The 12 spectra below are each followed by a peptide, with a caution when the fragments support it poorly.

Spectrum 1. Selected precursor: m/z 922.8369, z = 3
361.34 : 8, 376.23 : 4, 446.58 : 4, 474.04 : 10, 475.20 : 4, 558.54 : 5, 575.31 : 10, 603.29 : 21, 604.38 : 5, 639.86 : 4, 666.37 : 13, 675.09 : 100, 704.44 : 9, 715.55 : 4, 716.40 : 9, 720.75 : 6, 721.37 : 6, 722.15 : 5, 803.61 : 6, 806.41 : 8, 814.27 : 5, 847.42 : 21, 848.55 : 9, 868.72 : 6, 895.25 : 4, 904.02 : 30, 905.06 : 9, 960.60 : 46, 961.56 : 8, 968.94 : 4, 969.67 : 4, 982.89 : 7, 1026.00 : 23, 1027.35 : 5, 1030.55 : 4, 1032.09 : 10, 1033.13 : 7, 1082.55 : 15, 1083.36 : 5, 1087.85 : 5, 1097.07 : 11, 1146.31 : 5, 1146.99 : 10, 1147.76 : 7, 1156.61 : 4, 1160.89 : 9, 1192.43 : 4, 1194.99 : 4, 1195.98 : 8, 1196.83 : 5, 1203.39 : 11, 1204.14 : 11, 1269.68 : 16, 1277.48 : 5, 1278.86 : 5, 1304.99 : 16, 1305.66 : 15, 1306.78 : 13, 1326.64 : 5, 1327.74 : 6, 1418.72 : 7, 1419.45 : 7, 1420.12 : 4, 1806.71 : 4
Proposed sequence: unidentified

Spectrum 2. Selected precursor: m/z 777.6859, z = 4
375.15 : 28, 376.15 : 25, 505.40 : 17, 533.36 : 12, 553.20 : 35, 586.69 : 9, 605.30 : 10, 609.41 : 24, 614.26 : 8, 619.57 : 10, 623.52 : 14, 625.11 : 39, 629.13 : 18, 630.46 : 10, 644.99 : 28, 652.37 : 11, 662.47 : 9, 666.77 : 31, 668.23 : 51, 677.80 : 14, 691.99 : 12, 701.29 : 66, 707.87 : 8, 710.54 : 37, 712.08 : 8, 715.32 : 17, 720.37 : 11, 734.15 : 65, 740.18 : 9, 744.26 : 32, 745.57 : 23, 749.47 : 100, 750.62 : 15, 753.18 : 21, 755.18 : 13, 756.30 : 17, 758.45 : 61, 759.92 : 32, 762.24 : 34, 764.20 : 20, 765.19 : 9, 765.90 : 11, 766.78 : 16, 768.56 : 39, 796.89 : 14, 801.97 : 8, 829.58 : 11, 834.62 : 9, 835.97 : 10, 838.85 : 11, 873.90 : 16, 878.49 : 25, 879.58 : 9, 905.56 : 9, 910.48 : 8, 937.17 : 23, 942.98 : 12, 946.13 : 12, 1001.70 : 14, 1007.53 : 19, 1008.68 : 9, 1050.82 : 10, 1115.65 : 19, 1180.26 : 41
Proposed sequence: [TMT6plex]-K[TMT6plex]VDAFSLT[Phospho]DK[TMT6plex]K[TMT6plex]EDEEK[TMT6plex] [60%]; [TMT6plex]-K[TMT6plex]VDAFS[Phospho]LTDK[TMT6plex]K[TMT6plex]EDEEK[TMT6plex] [40%]
These differ only in where the modification sits.
Fragment matches for the first candidate: y2 505.40; y4 749.47; y5 878.49; y10(3+) 668.23; b8(2+) 701.29; b9(2+) 758.45; b10(2+) 937.17; b10(3+) 625.11; b11(2+) 1115.65; b11(3+) 744.26; b12(2+) 1180.26; y10(2+) or b5-H2O 1001.70; y4 iso1 750.62; y5 iso1 879.58

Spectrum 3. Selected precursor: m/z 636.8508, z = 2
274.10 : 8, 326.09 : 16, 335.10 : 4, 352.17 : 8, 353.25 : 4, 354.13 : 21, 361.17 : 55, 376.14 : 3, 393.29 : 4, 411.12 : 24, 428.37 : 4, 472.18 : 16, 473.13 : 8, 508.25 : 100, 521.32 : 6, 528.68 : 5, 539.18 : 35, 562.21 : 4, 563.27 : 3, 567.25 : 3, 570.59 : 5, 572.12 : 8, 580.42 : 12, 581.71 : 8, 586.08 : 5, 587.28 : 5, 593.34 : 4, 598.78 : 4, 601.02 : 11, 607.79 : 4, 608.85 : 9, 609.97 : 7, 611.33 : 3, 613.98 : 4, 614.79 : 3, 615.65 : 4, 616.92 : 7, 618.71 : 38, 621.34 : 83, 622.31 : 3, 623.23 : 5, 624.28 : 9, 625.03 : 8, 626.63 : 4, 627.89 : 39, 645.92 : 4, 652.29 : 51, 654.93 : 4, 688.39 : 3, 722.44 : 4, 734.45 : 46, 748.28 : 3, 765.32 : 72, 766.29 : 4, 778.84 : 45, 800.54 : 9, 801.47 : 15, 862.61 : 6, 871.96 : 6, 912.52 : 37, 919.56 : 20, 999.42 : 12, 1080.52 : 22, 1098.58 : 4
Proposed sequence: [TMT6plex]-T[Phospho]IAAVFSVR [95%]
Fragment matches: y2 274.10; y3 361.17; y4 508.25; y8 862.61; b1 411.12; b5 765.32; b6 912.52; b7 999.42; b8 1098.58; b8-H2O 1080.52; a3 567.25; precursor-H2O(2+) 627.89; b5 iso1 766.29

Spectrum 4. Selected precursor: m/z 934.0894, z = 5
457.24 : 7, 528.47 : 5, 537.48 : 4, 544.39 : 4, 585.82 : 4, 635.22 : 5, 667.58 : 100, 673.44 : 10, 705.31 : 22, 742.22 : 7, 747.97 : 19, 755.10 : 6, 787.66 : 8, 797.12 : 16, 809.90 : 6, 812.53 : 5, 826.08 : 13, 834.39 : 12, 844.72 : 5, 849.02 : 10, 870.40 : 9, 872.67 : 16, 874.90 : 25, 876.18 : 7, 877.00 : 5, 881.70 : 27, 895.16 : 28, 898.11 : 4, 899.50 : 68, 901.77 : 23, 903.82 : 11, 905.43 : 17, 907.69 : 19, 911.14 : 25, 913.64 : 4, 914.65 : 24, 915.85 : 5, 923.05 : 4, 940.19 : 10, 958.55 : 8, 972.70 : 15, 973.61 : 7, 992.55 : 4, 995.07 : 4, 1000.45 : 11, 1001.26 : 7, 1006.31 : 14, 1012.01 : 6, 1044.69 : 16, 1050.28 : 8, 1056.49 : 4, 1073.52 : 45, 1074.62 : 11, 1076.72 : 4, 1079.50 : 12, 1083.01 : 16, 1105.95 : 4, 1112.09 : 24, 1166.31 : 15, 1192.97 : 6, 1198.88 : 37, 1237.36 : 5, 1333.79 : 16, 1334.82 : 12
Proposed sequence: [TMT6plex]-NISENGNDPYSDDTDS[Phospho]ASSFQLPPGVK[TMT6plex]K[TMT6plex]PVHLLK[TMT6plex] [20%]; [TMT6plex]-NISENGNDPYSDDTDSASS[Phospho]FQLPPGVK[TMT6plex]K[TMT6plex]PVHLLK[TMT6plex] [20%]; [TMT6plex]-NISENGNDPYSDDTDSAS[Phospho]SFQLPPGVK[TMT6plex]K[TMT6plex]PVHLLK[TMT6plex] [20%]; [TMT6plex]-NISENGNDPYSDDT[Phospho]DSASSFQLPPGVK[TMT6plex]K[TMT6plex]PVHLLK[TMT6plex] [15%]; another sequence or form [25%]
These differ only in where the modification sits.
Fragment matches for the first candidate: y10(2+) 903.82; y20(3+) 972.70; y21(3+) 1006.31; y23(3+) 1083.01; y24(3+) 1112.09; y26(3+) 1198.88; b2 457.24; b3 544.39; b4 673.44; b7 958.55; b8 1073.52; b10(2+) 667.58; b8-NH3 1056.49; y25(3+) or y26-H3PO4(3+) 1166.31; b23-H3PO4(2+) or b10 1333.79; precursor-H3PO4(5+) 914.65; b8 iso1 1074.62

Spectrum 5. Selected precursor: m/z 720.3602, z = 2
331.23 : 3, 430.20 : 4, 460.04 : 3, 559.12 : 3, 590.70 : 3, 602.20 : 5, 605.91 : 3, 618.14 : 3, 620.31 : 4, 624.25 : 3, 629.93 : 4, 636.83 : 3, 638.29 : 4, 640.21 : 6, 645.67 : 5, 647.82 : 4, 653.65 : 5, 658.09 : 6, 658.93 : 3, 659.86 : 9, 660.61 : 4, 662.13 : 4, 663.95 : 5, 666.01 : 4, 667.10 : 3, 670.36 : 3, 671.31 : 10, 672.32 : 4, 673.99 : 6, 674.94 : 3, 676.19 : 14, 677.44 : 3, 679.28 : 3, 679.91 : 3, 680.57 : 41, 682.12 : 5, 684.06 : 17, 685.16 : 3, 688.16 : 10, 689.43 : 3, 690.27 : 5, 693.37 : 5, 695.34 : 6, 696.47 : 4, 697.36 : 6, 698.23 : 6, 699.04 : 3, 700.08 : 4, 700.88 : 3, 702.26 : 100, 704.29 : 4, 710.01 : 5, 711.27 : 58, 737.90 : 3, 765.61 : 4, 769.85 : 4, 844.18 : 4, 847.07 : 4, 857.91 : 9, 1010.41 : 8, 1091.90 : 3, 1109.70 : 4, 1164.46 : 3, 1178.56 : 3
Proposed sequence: [TMT6plex]-TVYT[Phospho]YIQSR [85%]; [TMT6plex]-TVYTYIQS[Phospho]R [10%]
These differ only in where the modification sits.
Fragment matches for the first candidate: y7 1010.41; b1 331.23; b2 430.20; b7 1178.56; b4-H3PO4 676.19; precursor-H3PO4(2+) 671.31; precursor-H2O(2+) 711.27

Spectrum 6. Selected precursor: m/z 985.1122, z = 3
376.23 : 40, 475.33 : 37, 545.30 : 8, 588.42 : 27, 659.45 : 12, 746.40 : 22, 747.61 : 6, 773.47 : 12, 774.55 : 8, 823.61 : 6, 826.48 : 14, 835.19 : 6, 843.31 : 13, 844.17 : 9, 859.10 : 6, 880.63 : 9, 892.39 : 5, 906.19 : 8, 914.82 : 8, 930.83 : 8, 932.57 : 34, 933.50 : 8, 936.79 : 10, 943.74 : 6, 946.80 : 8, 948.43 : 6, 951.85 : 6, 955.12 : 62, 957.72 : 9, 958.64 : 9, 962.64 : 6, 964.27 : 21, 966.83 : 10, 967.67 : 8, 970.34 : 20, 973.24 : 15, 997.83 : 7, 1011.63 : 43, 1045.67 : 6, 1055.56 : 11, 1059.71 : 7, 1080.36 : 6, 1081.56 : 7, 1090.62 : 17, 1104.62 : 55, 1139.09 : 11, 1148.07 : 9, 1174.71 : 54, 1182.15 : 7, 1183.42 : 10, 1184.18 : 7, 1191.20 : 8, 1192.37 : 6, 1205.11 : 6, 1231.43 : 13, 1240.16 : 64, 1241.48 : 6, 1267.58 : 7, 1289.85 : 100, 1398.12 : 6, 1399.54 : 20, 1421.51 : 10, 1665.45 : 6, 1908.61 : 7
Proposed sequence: [TMT6plex]-AS[Phospho]NFDSDDEMDENEIWSALVK[TMT6plex] [60%]; [TMT6plex]-ASNFDS[Phospho]DDEMDENEIWSALVK[TMT6plex] [40%]
These differ only in where the modification sits.
Fragment matches for the first candidate: y1 376.23; y2 475.33; y3 588.42; y4 659.45; y6 932.57; y7 1045.67; y8 1174.71; b10 1421.51; b12 1665.45; b14 1908.61; b14(2+) 955.12; b15(2+) 1011.63; b16(2+) 1104.62; b17(2+) 1148.07; b18(2+) 1183.42; b19(2+) 1240.16; b20(2+) 1289.85; y12-H2O(2+) 823.61; b7-H3PO4 948.43; b15-H3PO4(2+) 962.64; b17-H2O(2+) 1139.09; b19-H3PO4(2+) 1191.20; y5 or b5-H3PO4 746.40; y16(2+) or b16-H3PO4(2+) 1055.56; b19-H2O(2+) or b19-NH3(2+) 1231.43; y6 iso1 933.50

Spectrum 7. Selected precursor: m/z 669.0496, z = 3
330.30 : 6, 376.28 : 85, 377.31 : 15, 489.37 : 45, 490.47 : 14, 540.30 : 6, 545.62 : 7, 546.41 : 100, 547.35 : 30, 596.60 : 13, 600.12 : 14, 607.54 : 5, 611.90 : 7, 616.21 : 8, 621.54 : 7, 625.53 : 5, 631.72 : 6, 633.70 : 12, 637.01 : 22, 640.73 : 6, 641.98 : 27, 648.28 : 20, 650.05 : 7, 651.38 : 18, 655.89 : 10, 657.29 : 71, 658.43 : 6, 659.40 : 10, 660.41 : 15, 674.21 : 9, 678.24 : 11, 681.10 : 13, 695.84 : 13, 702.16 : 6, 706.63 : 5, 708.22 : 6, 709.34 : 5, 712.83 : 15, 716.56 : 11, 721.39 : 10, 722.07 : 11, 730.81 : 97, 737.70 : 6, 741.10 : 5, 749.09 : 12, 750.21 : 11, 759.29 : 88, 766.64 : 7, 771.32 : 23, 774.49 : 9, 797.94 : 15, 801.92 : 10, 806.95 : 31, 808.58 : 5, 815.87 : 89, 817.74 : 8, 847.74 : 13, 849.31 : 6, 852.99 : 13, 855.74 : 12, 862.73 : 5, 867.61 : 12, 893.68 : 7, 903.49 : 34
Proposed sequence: [TMT6plex]-LFT[Phospho]ENSTK[TMT6plex]GLK[TMT6plex] [40%]; [TMT6plex]-LFTENS[Phospho]TK[TMT6plex]GLK[TMT6plex] [30%]; [TMT6plex]-LFTENST[Phospho]K[TMT6plex]GLK[TMT6plex] [25%]
These differ only in where the modification sits.
Fragment matches for the first candidate: y1 376.28; y2 489.37; y3 546.41; b8(2+) 730.81; b9(2+) 759.29; b10(2+) 815.87; b8-H2O(2+) 721.39; b10-H3PO4(2+) 766.64; b6-H3PO4 or y4 903.49; y1 iso1 377.31; y2 iso1 490.47; y3 iso1 547.35

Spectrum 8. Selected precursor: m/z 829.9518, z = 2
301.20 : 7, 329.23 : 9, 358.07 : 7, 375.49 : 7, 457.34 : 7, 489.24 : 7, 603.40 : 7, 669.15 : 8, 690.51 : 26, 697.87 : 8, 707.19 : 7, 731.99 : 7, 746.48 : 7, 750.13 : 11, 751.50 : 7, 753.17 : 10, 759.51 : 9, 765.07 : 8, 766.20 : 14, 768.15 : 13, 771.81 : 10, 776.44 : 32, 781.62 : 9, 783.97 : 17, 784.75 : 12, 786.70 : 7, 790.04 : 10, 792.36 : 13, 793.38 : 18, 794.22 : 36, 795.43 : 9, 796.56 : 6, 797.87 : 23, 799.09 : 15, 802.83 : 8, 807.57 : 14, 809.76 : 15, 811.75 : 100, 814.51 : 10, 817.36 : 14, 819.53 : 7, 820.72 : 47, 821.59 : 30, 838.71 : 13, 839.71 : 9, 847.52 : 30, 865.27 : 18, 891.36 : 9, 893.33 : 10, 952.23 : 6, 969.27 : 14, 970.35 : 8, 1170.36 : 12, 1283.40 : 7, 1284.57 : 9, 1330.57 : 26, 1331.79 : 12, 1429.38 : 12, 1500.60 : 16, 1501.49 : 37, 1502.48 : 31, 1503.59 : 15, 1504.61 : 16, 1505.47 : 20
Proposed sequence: [TMT6plex]-MNQS[Phospho]ISSLIK[TMT6plex] [70%]; [TMT6plex]-MNQSIS[Phospho]SLIK[TMT6plex] [15%]; [TMT6plex]-MNQSISS[Phospho]LIK[TMT6plex] [10%]
These differ only in where the modification sits.
Fragment matches for the first candidate: y2 489.24; y5 776.44; b3 603.40; b8 1170.36; b9 1283.40; y1-H2O 358.07; y5-NH3 759.51; b2-H2O 457.34; b4-NH3 753.17; b5-H2O 865.27; b6-H2O 952.23; precursor-H2O(2+) 820.72

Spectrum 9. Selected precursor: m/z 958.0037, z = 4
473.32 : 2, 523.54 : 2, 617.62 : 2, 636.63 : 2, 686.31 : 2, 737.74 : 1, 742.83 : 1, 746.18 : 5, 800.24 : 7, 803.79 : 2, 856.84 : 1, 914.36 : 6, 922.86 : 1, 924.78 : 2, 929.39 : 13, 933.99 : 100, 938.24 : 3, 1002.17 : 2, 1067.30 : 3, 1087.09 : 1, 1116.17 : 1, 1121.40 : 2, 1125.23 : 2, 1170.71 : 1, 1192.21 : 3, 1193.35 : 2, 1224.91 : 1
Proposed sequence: no confident match

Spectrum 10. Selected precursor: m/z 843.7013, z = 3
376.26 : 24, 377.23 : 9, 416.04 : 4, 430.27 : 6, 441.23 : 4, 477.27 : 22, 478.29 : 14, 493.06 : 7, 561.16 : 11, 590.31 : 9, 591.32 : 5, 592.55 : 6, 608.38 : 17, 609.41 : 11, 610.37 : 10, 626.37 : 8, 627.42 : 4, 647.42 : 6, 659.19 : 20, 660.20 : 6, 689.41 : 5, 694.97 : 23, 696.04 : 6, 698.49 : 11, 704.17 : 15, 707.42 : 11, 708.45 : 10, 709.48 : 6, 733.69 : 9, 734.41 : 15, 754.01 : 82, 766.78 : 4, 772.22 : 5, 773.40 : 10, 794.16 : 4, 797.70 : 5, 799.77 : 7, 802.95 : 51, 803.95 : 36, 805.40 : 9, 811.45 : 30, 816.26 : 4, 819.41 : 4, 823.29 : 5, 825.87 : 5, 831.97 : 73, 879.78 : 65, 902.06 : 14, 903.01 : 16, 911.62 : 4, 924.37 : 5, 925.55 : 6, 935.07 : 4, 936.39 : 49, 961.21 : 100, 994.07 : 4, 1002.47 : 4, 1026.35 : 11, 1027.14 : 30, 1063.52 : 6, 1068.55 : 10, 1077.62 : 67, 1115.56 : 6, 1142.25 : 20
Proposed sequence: not identified

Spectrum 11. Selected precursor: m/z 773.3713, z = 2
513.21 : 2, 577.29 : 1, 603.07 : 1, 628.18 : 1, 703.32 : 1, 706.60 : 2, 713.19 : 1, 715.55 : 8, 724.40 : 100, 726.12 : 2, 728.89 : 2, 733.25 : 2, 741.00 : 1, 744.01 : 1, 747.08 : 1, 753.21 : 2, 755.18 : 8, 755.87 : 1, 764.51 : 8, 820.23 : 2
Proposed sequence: no confident match

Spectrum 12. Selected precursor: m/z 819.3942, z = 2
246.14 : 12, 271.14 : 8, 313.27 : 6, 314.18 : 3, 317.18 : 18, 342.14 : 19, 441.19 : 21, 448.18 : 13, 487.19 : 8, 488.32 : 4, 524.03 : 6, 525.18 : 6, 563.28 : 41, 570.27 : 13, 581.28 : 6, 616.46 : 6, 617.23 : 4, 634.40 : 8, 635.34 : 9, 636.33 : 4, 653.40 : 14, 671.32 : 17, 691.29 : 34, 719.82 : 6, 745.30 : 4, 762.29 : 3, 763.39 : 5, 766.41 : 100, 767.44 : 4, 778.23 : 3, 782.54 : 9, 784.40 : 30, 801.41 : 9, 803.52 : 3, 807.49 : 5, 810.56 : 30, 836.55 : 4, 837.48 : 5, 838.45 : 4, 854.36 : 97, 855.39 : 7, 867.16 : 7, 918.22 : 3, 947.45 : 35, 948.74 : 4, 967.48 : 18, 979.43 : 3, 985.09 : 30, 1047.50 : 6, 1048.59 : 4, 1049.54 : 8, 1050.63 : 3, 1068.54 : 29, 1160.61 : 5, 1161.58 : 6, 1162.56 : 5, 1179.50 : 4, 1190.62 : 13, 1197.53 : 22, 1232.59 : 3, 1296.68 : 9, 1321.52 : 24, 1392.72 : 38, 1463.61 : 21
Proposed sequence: [TMT6plex]-S[Phospho]RS[Phospho]RRASSVSR [30%]; [TMT6plex]-SRS[Phospho]RRAS[Phospho]SVSR [10%]; [TMT6plex]-S[Phospho]RSRRAS[Phospho]SVSR [10%]; [TMT6plex]-SRSRRAS[Phospho]SVS[Phospho]R [5%]; another sequence or form [45%]
These differ only in where the modification sits.
Fragment matches for the first candidate: y4 448.18; y7 762.29; b7 1190.62; b10 1463.61; y7-NH3 745.30; y9-NH3 1068.54; b4-H3PO4 778.23; b8-H3PO4 1179.50; precursor-H2O(2+) 810.56

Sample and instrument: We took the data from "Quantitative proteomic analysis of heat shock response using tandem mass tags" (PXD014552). The sample was prepared from Saccharomyces cerevisiae. Fragment masses are of low resolution, good to about 0.5 m/z.